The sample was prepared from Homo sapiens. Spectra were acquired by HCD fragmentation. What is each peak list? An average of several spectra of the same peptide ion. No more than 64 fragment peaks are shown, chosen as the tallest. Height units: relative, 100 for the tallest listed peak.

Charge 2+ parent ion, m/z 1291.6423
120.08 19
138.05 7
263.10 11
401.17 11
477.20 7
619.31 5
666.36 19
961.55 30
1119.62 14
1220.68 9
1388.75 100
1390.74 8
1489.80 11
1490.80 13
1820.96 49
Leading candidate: FDVDGLDPSFTPATGTPVVGGLTYR (90%)
Modified residues: none
Intensity explained: 94%
Source protein: Arginase-1 (ARG1, P05089)
Location: 231-255
Order taken from the database: F1-D2, V3-D4, G5-D7, P8-F10, P12-A13, G15-T16, P17-V19, G20-R25
Fragment assignments: imm. F 120.08 | b2 263.10 | internal DGLD 401.17 | b4 477.20 | y6 666.36 | y9 961.55 | y11 1119.62 | y12 1220.68 | y14 1388.75 | y15 1489.80 | y15 13C 1490.80 | y18 1820.96